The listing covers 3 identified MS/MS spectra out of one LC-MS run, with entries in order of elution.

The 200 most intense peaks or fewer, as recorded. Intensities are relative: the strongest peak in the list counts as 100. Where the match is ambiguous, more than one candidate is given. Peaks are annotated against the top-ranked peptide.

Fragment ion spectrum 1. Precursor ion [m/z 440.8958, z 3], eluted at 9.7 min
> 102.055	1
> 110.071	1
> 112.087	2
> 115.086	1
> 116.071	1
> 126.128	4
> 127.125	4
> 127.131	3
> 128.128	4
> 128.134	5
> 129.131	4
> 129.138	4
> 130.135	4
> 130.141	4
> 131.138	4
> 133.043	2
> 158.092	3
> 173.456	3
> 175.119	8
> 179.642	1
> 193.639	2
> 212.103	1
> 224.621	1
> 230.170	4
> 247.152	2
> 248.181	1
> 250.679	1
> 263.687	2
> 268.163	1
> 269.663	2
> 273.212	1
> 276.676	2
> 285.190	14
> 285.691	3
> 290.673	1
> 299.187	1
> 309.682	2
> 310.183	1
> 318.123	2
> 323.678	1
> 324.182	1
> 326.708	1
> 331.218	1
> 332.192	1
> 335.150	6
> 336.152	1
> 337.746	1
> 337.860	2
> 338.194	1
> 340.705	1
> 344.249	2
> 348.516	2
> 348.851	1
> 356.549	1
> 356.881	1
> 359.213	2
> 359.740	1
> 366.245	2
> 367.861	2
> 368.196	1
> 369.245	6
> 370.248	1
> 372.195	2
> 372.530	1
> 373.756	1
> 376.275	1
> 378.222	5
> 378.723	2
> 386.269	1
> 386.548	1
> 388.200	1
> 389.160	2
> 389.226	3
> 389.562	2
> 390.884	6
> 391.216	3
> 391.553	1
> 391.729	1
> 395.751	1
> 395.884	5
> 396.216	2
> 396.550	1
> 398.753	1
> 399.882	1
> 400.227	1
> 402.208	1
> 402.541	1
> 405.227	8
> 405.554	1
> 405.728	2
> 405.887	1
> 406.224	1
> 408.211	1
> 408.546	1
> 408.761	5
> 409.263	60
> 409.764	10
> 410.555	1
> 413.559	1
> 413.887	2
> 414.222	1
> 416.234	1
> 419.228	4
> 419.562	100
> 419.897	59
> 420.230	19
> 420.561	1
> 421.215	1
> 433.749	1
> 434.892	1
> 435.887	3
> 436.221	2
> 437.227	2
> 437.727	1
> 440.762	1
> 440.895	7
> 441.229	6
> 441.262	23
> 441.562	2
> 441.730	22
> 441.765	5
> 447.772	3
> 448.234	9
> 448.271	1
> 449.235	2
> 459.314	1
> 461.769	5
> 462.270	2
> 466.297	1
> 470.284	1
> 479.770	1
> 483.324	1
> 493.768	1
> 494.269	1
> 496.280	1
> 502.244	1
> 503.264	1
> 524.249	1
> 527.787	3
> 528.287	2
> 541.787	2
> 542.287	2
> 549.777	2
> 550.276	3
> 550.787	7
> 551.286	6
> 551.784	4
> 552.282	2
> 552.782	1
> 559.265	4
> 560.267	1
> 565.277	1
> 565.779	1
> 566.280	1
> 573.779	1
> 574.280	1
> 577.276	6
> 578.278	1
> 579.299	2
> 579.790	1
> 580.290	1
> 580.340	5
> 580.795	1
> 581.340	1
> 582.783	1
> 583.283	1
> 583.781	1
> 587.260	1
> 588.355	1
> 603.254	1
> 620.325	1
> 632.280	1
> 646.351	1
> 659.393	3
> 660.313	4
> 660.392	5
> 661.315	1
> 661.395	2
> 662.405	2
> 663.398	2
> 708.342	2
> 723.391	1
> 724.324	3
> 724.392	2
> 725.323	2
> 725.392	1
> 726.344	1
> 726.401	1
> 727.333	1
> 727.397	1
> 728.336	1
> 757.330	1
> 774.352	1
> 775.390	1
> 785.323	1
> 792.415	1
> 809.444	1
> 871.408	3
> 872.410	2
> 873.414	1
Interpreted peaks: 175.119 y1 | 335.150 y2 | 448.234 y3 | 224.621 y3^2 | 577.276 y4 | 386.269 b1 | 193.639 b1^2 | 483.324 b2 | 299.187 b3^2 | 437.227 b5^2 | 493.768 b6^2 | 573.779 b7^2 | 158.092 y1-NH3 | 318.123 y2-NH3 | 559.265 y4-H2O | 660.313 y5-CH4SO | 774.352 y6-CH4SO | 871.408 y7-CH4SO | 466.297 b2-NH3 | 580.340 b3-NH3 | 290.673 b3-NH3^2 | 809.444 b5-CH4SO | 419.562 prec-CH4SO^3 | 434.892 prec-H2O^3 | 440.895 prec^3 | 102.055 immonium E | 112.087 immonium R-NH3 | 133.043 immonium C(cam) | 230.170 cleaved tag | 126.128 tag reporter | 127.125 tag reporter | 127.131 tag reporter | 128.128 tag reporter | 128.134 tag reporter | 129.131 tag reporter | 129.138 tag reporter | 130.135 tag reporter | 130.141 tag reporter | 131.138 tag reporter | 336.152 y2 13C | 419.897 prec-CH4SO^3 13C | 420.230 prec-CH4SO^3 13C2 | 420.561 prec-CH4SO^3 13C3 | 437.727 b5^2 13C | 441.229 prec^3 13C | 441.562 prec^3 13C2 | 449.235 y3 13C | 494.269 b6^2 13C | 560.267 y4-H2O 13C | 574.280 b7^2 13C | 578.278 y4 13C | 581.340 b3-NH3 13C | 661.315 y5-CH4SO 13C | 872.410 y7-CH4SO 13C | 873.414 y7-CH4SO 13C2
Possible sequences:
* (+229.16)-RPNM(+15.99)ELC(+57.02)R	0.90

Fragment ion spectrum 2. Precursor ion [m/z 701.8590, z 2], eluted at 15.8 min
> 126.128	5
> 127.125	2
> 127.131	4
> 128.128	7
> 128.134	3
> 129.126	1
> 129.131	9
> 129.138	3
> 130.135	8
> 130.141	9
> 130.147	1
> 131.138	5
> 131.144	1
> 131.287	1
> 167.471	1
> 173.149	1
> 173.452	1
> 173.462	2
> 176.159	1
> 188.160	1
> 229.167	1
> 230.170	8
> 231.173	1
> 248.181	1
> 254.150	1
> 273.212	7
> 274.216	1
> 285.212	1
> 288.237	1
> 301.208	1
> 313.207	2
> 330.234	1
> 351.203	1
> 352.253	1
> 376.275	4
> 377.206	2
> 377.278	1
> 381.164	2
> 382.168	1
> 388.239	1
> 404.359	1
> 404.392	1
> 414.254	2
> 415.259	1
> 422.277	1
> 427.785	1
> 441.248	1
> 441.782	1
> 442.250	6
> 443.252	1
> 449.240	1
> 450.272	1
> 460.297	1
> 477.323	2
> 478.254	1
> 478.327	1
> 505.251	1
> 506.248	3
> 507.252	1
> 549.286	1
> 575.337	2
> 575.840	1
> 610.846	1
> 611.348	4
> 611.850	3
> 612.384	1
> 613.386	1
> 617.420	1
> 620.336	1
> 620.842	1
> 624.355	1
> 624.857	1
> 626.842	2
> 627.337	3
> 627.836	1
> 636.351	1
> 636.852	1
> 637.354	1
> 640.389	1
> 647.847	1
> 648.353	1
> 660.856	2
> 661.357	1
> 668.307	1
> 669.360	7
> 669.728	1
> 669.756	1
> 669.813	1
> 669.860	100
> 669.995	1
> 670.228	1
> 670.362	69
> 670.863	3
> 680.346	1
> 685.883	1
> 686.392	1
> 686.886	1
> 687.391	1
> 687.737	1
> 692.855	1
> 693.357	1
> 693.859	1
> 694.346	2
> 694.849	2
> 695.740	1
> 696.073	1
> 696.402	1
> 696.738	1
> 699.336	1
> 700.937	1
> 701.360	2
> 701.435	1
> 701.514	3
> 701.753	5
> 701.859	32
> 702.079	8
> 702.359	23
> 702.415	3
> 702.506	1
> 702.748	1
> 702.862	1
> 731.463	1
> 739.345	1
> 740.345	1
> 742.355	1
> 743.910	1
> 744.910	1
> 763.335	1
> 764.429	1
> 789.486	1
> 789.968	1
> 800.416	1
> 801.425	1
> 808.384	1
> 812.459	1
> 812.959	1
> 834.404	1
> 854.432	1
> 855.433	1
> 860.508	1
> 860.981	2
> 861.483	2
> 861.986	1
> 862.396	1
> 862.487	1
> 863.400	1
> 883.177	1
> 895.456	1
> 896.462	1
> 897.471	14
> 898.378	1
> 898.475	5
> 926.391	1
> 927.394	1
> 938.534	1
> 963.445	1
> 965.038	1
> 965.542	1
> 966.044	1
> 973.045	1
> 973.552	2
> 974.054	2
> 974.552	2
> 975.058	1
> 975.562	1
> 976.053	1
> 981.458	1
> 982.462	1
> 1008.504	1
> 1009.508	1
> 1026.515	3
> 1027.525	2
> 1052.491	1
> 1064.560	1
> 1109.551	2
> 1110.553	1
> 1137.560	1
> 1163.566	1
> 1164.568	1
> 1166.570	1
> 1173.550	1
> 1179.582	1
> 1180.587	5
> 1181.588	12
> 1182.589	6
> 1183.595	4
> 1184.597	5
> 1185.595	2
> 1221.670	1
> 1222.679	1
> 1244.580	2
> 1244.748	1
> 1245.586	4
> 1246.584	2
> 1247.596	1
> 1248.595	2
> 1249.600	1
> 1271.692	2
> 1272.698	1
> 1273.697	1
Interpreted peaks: 376.275 y1 | 477.323 y2 | 640.389 y3 | 800.416 y4 | 897.471 y5 | 449.240 y5^2 | 1026.515 y6 | 377.206 b1 | 506.248 b2 | 763.335 b4 | 926.391 b5 | 460.297 y2-NH3 | 1008.504 y6-H2O | 505.251 y6-NH3^2 | 442.250 b2-CH4SO | 699.336 b4-CH4SO | 862.396 b5-CH4SO | 963.445 b6-CH4SO | 478.254 a2 | 669.860 prec-CH4SO^2 | 692.855 prec-H2O^2 | 701.859 prec^2 | 230.170 cleaved tag | 126.128 tag reporter | 127.125 tag reporter | 127.131 tag reporter | 128.128 tag reporter | 128.134 tag reporter | 129.126 tag reporter | 129.131 tag reporter | 129.138 tag reporter | 130.135 tag reporter | 130.141 tag reporter | 130.147 tag reporter | 131.138 tag reporter | 131.144 tag reporter | 231.173 cleaved tag 13C | 377.278 y1 13C | 443.252 b2-CH4SO 13C | 478.327 y2 13C | 507.252 b2 13C | 670.362 prec-CH4SO^2 13C | 670.863 prec-CH4SO^2 13C2 | 693.357 prec-H2O^2 13C | 693.859 prec-H2O^2 13C2 | 702.359 prec^2 13C | 801.425 y4 13C | 863.400 b5-CH4SO 13C | 898.475 y5 13C | 927.394 b5 13C | 1009.508 y6-H2O 13C | 1027.525 y6 13C
Possible sequences:
* (+229.16)-M(+15.99)EPC(+57.02)YTK(+229.16)	0.90

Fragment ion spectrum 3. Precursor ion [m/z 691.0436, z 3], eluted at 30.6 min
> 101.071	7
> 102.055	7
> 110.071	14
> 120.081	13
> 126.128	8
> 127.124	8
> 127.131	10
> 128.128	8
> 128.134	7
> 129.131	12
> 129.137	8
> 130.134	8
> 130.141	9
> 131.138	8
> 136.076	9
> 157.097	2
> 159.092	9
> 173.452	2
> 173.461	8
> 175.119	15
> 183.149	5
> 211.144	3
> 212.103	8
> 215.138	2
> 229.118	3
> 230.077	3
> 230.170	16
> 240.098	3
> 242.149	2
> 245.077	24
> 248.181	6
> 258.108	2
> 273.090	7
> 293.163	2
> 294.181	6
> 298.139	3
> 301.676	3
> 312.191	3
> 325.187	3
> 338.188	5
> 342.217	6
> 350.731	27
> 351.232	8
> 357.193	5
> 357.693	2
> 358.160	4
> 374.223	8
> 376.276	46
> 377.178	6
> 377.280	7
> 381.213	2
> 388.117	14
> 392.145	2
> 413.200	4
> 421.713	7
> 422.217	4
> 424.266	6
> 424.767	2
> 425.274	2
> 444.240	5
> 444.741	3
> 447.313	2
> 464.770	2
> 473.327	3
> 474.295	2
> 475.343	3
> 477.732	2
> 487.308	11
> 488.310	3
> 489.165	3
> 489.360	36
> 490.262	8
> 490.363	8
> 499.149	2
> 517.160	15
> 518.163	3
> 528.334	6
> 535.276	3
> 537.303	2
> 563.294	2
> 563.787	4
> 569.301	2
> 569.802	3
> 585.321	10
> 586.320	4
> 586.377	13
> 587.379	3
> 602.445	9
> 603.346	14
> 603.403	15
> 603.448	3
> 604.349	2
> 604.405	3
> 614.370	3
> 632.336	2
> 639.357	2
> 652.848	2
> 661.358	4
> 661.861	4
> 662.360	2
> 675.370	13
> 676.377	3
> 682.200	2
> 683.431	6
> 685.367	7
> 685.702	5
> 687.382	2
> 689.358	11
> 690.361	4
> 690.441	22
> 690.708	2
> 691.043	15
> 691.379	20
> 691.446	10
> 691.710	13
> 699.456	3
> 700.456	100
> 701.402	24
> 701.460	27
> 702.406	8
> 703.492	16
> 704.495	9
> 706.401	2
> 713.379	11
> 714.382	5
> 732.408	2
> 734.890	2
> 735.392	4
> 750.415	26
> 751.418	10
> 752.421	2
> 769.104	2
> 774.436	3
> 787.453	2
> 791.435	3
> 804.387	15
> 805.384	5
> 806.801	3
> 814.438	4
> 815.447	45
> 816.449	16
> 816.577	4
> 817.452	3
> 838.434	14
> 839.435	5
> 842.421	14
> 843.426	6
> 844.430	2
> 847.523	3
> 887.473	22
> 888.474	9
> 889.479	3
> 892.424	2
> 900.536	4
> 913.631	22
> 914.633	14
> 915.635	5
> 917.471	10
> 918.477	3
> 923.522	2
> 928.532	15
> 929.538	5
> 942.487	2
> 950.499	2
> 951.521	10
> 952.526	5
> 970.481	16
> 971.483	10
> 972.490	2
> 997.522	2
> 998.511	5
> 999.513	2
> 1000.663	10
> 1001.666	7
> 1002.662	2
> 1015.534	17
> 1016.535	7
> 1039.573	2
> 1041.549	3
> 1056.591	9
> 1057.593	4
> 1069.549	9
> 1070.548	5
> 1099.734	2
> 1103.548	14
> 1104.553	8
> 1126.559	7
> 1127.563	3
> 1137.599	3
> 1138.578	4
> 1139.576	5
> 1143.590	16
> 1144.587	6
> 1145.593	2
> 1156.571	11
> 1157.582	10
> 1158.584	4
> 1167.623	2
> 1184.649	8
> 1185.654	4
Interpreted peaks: 175.119 y1 | 377.178 y3 | 490.262 y4 | 603.346 y5 | 750.415 y6 | 887.473 y7 | 444.240 y7^2 | 1015.534 y8 | 1143.590 y9 | 374.223 b2 | 487.308 b3 | 586.377 b4 | 701.402 b5 | 815.447 b6 | 928.532 b7 | 1056.591 b8 | 1184.649 b9 | 661.358 b10^2 | 734.890 b11^2 | 791.435 b12^2 | 732.408 y6-H2O | 997.522 y8-H2O | 998.511 y8-NH3 | 1126.559 y9-NH3 | 563.294 y9-H2O^2 | 563.787 y9-NH3^2 | 1167.623 b9-NH3 | 652.848 b10-NH3^2 | 787.453 a6 | 900.536 a7 | 685.367 prec-NH3^3 | 691.043 prec^3 | 101.071 immonium Q | 110.071 immonium H | 120.081 immonium F | 230.170 cleaved tag | 126.128 tag reporter | 127.124 tag reporter | 127.131 tag reporter | 128.128 tag reporter | 128.134 tag reporter | 129.131 tag reporter | 129.137 tag reporter | 130.134 tag reporter | 130.141 tag reporter | 131.138 tag reporter | 444.741 y7^2 13C | 488.310 b3 13C | 587.379 b4 13C | 604.349 y5 13C | 661.861 b10^2 13C | 662.360 b10^2 13C2 | 685.702 prec-NH3^3 13C | 691.379 prec^3 13C | 691.710 prec^3 13C2 | 702.406 b5 13C | 735.392 b11^2 13C | 751.418 y6 13C | 752.421 y6 13C2 | 816.449 b6 13C | 817.452 b6 13C2 | 888.474 y7 13C | 889.479 y7 13C2 | 929.538 b7 13C | 999.513 y8-NH3 13C | 1016.535 y8 13C | 1057.593 b8 13C | 1127.563 y9-NH3 13C | 1144.587 y9 13C | 1145.593 y9 13C2 | 1185.654 b9 13C
Possible sequences:
* (+229.16)-GSLVDNIQQHFLLSDR	0.99

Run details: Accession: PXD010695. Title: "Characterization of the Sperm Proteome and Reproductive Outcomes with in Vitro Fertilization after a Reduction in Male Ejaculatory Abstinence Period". Origin (species): Homo sapiens. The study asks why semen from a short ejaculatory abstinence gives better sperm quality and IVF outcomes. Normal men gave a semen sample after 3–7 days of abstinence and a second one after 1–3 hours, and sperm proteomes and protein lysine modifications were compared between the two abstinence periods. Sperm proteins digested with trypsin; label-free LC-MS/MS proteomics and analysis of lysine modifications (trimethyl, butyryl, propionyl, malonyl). Protease: trypsin. These are HCD spectra acquired on Orbitrap Fusion.